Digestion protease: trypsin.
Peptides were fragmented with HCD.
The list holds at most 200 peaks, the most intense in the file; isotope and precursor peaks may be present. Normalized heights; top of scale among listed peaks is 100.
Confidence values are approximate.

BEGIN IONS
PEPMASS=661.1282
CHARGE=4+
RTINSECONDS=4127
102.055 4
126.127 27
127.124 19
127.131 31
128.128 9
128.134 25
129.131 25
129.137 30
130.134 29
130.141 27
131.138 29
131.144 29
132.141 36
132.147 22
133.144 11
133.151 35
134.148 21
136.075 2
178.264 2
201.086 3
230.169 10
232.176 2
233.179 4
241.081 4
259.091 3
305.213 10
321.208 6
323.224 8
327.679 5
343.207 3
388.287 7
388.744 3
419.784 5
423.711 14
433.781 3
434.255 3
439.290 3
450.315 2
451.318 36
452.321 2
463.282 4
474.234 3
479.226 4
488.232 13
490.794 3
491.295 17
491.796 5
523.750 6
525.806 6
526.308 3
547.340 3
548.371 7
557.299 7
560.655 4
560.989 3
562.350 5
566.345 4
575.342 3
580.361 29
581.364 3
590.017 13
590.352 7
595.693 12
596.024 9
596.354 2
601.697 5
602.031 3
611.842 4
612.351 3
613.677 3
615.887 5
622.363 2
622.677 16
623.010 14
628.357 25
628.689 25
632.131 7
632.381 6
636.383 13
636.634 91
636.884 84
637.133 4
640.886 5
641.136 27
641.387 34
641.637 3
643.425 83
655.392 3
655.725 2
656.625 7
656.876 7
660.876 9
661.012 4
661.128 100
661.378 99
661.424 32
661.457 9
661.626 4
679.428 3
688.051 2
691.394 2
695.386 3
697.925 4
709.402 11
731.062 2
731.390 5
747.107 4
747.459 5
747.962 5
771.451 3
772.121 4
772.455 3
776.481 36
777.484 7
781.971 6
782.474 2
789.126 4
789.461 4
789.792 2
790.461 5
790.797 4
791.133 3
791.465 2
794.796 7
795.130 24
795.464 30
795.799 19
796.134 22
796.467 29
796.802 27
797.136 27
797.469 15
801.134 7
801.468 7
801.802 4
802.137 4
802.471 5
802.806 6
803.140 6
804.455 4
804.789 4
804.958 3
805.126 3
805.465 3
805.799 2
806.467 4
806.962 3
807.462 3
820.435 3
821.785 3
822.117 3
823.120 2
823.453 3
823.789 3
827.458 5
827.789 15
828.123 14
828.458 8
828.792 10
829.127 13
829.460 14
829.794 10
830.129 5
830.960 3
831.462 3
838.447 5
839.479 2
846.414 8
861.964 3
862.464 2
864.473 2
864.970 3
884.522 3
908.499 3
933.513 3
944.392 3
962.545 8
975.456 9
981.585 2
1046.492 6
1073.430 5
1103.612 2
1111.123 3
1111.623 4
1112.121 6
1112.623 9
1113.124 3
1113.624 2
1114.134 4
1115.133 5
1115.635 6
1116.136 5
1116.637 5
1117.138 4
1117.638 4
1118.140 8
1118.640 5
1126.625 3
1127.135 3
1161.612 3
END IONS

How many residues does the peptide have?
It contains 12 residues.

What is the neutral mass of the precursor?
The neutral mass is 2640.484 Da, from (m/z − 1.00728) × 4.

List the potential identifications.
(+304.21)-K(+304.21)EDS(+79.97)VK(+304.21)GEPVEK(+304.21), probability 99%

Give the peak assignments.
102.06 imm E | 126.13 reporter ion | 127.12 reporter ion | 127.13 reporter ion | 128.13 reporter ion | 128.13 reporter ion | 129.13 reporter ion | 129.14 reporter ion | 130.13 reporter ion | 130.14 reporter ion | 131.14 reporter ion | 131.14 reporter ion | 132.14 reporter ion | 132.15 reporter ion | 133.14 reporter ion | 133.15 reporter ion | 134.15 reporter ion | 305.21 intact tag | 388.74 y4²⁺ | 433.78 b2²⁺ | 451.32 y1 | 452.32 y1 13C | 491.30 b3²⁺ | 491.80 b3²⁺ 13C | 525.81 b4-H3PO4²⁺ | 526.31 b4-H3PO4²⁺ 13C | 560.66 b6³⁺ | 560.99 b6³⁺ 13C | 562.35 y2-H2O | 575.34 b5-H3PO4²⁺ | 580.36 y2 | 581.36 y2 13C | 622.68 b8³⁺ | 623.01 b8³⁺ 13C | 636.63 precursor-H3PO4⁴⁺ | 636.88 precursor-H3PO4⁴⁺ 13C | 637.13 precursor-H3PO4⁴⁺ 13C2 | 656.63 precursor-H2O⁴⁺ | 656.88 precursor-NH3⁴⁺ | 661.13 precursor⁴⁺ | 661.38 precursor⁴⁺ 13C | 661.63 precursor⁴⁺ 13C2 | 679.43 y3 | 688.05 b10³⁺ | 697.93 y7²⁺ | 731.06 b11³⁺ | 731.39 b11³⁺ 13C | 747.46 y8²⁺ | 747.96 y8²⁺ 13C | 776.48 y4 | 777.48 y4 13C | 781.97 y9-H3PO4²⁺ | 782.47 y9-H3PO4²⁺ 13C | 830.96 y9²⁺ | 831.46 y9²⁺ 13C | 839.48 y10-H3PO4²⁺ | 884.52 b8-H3PO4²⁺ | 933.51 b8²⁺ | 962.55 y6 | 981.59 b3